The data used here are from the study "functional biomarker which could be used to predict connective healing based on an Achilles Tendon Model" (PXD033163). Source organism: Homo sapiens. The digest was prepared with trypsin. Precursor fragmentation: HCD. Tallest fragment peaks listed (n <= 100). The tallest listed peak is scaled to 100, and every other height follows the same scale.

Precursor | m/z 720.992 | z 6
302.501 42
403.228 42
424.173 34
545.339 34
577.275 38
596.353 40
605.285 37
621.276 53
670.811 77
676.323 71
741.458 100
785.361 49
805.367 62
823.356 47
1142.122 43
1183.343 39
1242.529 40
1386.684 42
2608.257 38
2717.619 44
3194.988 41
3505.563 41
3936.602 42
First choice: HQQHKHEIDSYDDRFQSADETGQDLVNANHEASDEVR (low)
Precursor neutral mass: 4319.908 Da
Peak assignments: y3+ (403.228), y5+ (605.285), y6+ (676.323), y7+ (805.367), y11++ (621.276), y12++ (670.811), b9++ (577.275)